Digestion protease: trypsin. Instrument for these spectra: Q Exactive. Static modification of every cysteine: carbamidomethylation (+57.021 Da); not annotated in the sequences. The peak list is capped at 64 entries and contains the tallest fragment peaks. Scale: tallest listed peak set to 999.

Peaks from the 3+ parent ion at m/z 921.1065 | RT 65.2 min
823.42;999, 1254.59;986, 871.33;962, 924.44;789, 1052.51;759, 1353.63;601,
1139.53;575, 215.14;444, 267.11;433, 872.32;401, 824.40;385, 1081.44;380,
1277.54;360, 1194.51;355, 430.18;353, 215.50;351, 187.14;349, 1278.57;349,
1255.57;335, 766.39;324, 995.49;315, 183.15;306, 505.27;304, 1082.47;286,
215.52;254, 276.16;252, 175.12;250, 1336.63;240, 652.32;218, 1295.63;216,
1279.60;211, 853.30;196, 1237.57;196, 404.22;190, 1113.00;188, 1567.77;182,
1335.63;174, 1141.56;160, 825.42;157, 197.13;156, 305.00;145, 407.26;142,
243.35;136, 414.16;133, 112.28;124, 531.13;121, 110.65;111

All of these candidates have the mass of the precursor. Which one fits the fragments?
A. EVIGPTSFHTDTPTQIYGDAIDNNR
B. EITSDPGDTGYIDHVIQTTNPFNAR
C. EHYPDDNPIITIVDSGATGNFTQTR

Candidate C.

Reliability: 99%
Ion assignments: 175.12 [y1]; 187.14 [int(IT-CO)]; 215.14 [int(IT)]; 267.11 [b2]; 276.16 [y2]; 404.22 [y3]; 430.18 [b3]; 505.27 [y4]; 766.39 [y6]; 823.42 [y7]; 853.30 [b7-H2O]; 871.33 [b7]; 924.44 [y8]; 995.49 [y9]; 1052.51 [y10]; 1081.44 [b9]; 1139.53 [y11]; 1254.59 [y12]; 1278.57 [b11-NH3]; 1335.63 [y13-H2O]; 1336.63 [y13-NH3]; 1353.63 [y13]; 1567.77 [y15]